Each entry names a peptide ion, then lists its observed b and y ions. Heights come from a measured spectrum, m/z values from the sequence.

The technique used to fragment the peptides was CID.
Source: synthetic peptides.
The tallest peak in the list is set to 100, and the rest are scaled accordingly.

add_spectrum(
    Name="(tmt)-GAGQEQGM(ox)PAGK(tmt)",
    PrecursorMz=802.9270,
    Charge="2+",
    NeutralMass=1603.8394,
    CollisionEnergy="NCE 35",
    msms=[(287.192,3,"b1"),(358.229,11,"b2"),(376.276,14,"y1"),(403.226,1,"y6(2+)"),(415.250,7,"b3"),(433.297,27,"y2"),(504.334,7,"y3"),(531.776,2,"y8(2+)"),(543.309,15,"b4"),(601.387,100,"y4"),(624.316,1,"y10(2+)"),(659.835,6,"y11(2+)"),(672.351,49,"b5"),(748.422,21,"y5"),(857.431,17,"b7"),(933.503,12,"y7"),(1004.467,58,"b8"),(1062.545,9,"y8"),(1101.520,2,"b9"),(1172.557,27,"b10"),(1190.604,1,"y9"),(1229.578,10,"b11"),(1247.625,8,"y10"),(1318.662,1,"y11")]
)

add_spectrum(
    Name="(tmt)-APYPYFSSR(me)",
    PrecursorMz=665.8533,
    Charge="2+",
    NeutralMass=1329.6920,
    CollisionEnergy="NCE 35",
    msms=[(301.207,24,"b1"),(510.267,2,"y4"),(561.323,14,"b3"),(770.383,13,"y6"),(821.440,8,"b5"),(933.446,3,"y7"),(968.508,7,"b6"),(1030.499,100,"y8"),(1055.540,3,"b7"),(1142.572,7,"b8")]
)

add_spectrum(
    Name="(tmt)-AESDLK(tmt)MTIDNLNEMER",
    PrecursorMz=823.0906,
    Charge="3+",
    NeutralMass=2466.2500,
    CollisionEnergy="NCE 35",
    msms=[(301.207,6,"b1"),(430.250,6,"b2"),(435.202,7,"y3"),(517.282,3,"b3"),(551.829,18,"b6(2+)"),(564.245,2,"y4"),(617.790,13,"y10(2+)"),(632.309,60,"b4"),(667.873,16,"b8(2+)"),(678.288,10,"y5"),(683.310,3,"y11(2+)"),(724.415,16,"b9(2+)"),(745.393,12,"b5"),(781.929,72,"b10(2+)"),(791.372,29,"y6"),(838.950,19,"b11(2+)"),(861.939,5,"y12(2+)"),(895.492,17,"b12(2+)"),(905.415,62,"y7"),(918.481,100,"y13(2+)"),(952.514,14,"b13(2+)"),(975.995,4,"y14(2+)"),(1017.035,16,"b14(2+)"),(1019.511,17,"y15(2+)"),(1020.441,14,"y8"),(1082.555,7,"b15(2+)"),(1084.032,10,"y16(2+)"),(1102.651,3,"b6"),(1133.526,15,"y9"),(1147.076,27,"b16(2+)"),(1234.573,8,"y10"),(1365.614,7,"y11")]
)

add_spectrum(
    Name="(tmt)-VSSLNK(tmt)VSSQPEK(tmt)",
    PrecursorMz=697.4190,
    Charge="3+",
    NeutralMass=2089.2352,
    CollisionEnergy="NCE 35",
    msms=[(301.689,8,"y3(2+)"),(329.239,12,"b1"),(376.276,29,"y1"),(416.271,5,"b2"),(503.303,7,"b3"),(505.318,5,"y2"),(544.347,49,"b6(2+)"),(593.882,52,"b7(2+)"),(602.371,92,"y3"),(616.387,7,"b4"),(637.398,39,"b8(2+)"),(680.914,20,"y8(2+)"),(730.430,13,"y4"),(737.935,12,"y9(2+)"),(744.943,100,"b10(2+)"),(793.469,1,"b11(2+)"),(794.477,9,"y10(2+)"),(817.462,16,"y5"),(837.993,15,"y11(2+)"),(857.991,29,"b12(2+)"),(881.509,64,"y12(2+)"),(904.494,36,"y6"),(1003.562,9,"y7"),(1087.688,1,"b6"),(1186.756,3,"b7"),(1360.820,1,"y8"),(1488.879,4,"b10")]
)

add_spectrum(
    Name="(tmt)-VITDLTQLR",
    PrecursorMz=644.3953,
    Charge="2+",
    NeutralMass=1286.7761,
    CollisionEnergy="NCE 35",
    msms=[(288.203,2,"y2"),(329.239,22,"b1"),(416.262,4,"y3"),(423.738,1,"y7(2+)"),(442.323,17,"b2"),(480.280,2,"y8(2+)"),(517.309,4,"y4"),(543.370,9,"b3"),(630.393,100,"y5"),(658.397,79,"b4"),(745.420,6,"y6"),(771.481,19,"b5"),(846.468,19,"y7"),(872.529,10,"b6"),(959.552,41,"y8"),(1000.588,12,"b7"),(1113.672,16,"b8")]
)

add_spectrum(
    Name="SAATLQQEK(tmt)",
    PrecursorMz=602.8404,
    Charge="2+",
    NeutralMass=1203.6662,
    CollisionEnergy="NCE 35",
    msms=[(230.114,14,"b3"),(331.161,17,"b4"),(376.276,82,"y1"),(381.221,19,"y4(2+)"),(437.763,13,"y5(2+)"),(444.245,31,"b5"),(488.287,55,"y6(2+)"),(505.318,83,"y2"),(523.806,58,"y7(2+)"),(559.324,12,"y8(2+)"),(572.304,100,"b6"),(633.377,89,"y3"),(700.362,23,"b7"),(761.435,99,"y4"),(829.405,29,"b8"),(874.520,27,"y5"),(975.567,10,"y6"),(1046.604,5,"y7")]
)

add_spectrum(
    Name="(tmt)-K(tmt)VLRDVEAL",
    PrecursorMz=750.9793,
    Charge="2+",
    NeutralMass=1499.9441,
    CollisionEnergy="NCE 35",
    msms=[(351.693,2,"y6(2+)"),(457.769,11,"y8(2+)"),(478.344,10,"b4(2+)"),(535.858,60,"b5(2+)"),(585.392,14,"b6(2+)"),(587.428,14,"b1"),(649.913,100,"b7(2+)"),(685.432,69,"b8(2+)"),(686.497,13,"b2"),(702.378,23,"y6"),(799.581,18,"b3"),(815.462,4,"y7"),(914.531,10,"y8"),(1070.709,1,"b5"),(1169.777,2,"b6"),(1298.820,1,"b7")]
)

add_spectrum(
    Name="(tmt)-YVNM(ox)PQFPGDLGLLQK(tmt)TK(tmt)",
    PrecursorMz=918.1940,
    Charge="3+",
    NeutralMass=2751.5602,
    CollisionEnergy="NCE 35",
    msms=[(376.276,14,"y1"),(393.234,14,"b1"),(477.323,14,"y2"),(492.302,14,"b2"),(606.345,29,"b3"),(623.418,14,"y7(2+)"),(679.960,100,"y8(2+)"),(753.380,43,"b4"),(814.511,57,"y11(2+)"),(834.581,14,"y3"),(888.045,14,"y12(2+)"),(962.640,29,"y4"),(978.492,14,"b6"),(1000.601,43,"y14(2+)"),(1075.724,14,"y5"),(1125.560,43,"b7"),(1138.629,14,"b16(2+)"),(1180.674,14,"y17(2+)"),(1245.829,14,"y7"),(1394.661,29,"b10"),(1628.015,14,"y11")]
)

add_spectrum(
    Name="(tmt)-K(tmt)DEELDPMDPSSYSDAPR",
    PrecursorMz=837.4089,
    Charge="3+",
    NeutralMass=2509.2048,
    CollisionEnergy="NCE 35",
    msms=[(343.209,17,"y3"),(351.731,20,"b2(2+)"),(416.252,10,"b3(2+)"),(480.774,13,"b4(2+)"),(587.428,7,"b1"),(661.788,10,"y12(2+)"),(702.455,3,"b2"),(708.876,13,"b8(2+)"),(795.363,10,"y7"),(858.432,3,"b11(2+)"),(882.395,7,"y8"),(960.540,7,"b4"),(962.399,3,"y17(2+)"),(979.448,100,"y9"),(1073.624,7,"b5"),(1084.509,30,"b15(2+)"),(1094.475,10,"y10"),(1168.554,7,"b17(2+)"),(1188.651,20,"b6"),(1322.568,73,"y12"),(1531.771,3,"b9")]
)

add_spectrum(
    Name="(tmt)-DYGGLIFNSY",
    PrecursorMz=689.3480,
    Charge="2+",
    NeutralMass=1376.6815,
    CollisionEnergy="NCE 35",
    msms=[(269.113,12,"y2"),(383.156,10,"y3"),(508.260,38,"b2"),(530.225,46,"y4"),(565.282,3,"b3"),(622.303,3,"b4"),(643.309,24,"y5"),(735.387,22,"b5"),(756.393,1,"y6"),(813.414,3,"y7"),(848.472,100,"b6"),(870.436,3,"y8"),(995.540,40,"b7"),(1033.499,1,"y9"),(1109.583,25,"b8"),(1196.615,3,"b9")]
)